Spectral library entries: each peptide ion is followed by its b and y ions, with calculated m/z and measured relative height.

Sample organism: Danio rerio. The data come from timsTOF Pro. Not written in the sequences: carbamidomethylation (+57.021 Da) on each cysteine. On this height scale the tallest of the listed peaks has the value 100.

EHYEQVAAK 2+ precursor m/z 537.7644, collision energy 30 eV
218.150[13][y2] 267.109[22][b2] 289.187[38][y3] 388.255[3][y4] 430.172[25][b3] 516.314[22][y5]
559.215[100][b4] 645.357[58][y6] 687.273[37][b5] 786.342[23][b6] 808.420[63][y7] 857.379[18][b7]
928.416[7][b8] 945.479[9][y8]

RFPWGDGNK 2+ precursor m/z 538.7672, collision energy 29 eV
304.177[35][b2] 318.177[32][y3] 490.226[14][y5] 587.309[49][b4] 644.330[54][b5] 676.305[84][y6]
759.357[100][b6] 773.358[38][y7] 816.379[27][b7] 930.422[64][b8]

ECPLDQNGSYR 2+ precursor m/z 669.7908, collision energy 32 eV
290.081[29][b2] 338.182[17][y2] 387.133[31][b3] 425.214[5][y3] 482.236[38][y4] 500.217[8][b4]
596.279[11][y5] 615.244[26][b5] 724.337[29][y6] 743.303[5][b6] 839.364[100][y7] 857.346[16][b7]
952.448[39][y8] 1049.501[67][y9]

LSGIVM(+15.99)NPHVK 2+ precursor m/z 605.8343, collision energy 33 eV
201.123[30][b2] 246.181[18][y2] 258.145[23][b3] 371.229[17][b4] 383.240[35][y3] 470.297[14][b5]
480.293[100][y4] 594.336[34][y5] 617.333[12][b6] 731.376[23][b7] 741.371[54][y6] 828.428[11][b8]
840.440[57][y7] 953.524[12][y8] 1010.545[4][y9] 1064.556[9][b10] 1097.577[18][y10]

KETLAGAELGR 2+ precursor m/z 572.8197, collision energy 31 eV
232.140[20][y2] 258.145[21][b2] 345.224[39][y3] 359.193[15][b3] 472.277[5][b4] 474.267[21][y4]
543.314[62][b5] 545.304[22][y5] 600.335[10][b6] 602.326[100][y6] 671.372[12][b7] 673.363[89][y7]
786.447[53][y8] 800.415[8][b8] 887.495[62][y9] 1016.537[9][y10]

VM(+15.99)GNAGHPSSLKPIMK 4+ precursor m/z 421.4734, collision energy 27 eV
244.649[19][y4²⁺] 247.111[22][b2] 278.153[64][y2] 304.133[4][b3] 342.150[15][b7²⁺] 391.237[29][y3]
408.754[24][y7²⁺] 418.175[17][b4] 452.270[9][y8²⁺] 477.709[20][b10²⁺] 488.290[100][y4] 489.213[4][b5]
500.797[20][y9²⁺] 534.251[19][b11²⁺] 546.234[21][b6] 569.326[4][y10²⁺] 597.837[21][y11²⁺] 616.385[4][y5]
633.355[8][y12²⁺] 683.293[13][b7] 703.366[16][b14²⁺] 718.888[14][y14²⁺] 729.469[19][y6] 816.501[5][y7]
903.533[4][y8] 1000.586[17][y9]

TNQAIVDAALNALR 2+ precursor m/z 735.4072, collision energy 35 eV
216.098[8][b2] 344.156[37][b3] 359.240[11][y3] 415.194[100][b4] 473.283[15][y4] 528.278[29][b5]
586.367[23][y5] 627.346[6][b6] 657.404[8][y6] 728.441[46][y7] 742.373[6][b7] 813.410[9][b8]
843.468[20][y8] 884.447[12][b9] 942.537[41][y9] 997.531[4][b10] 1055.621[24][y10] 1126.658[12][y11]
1254.716[7][y12]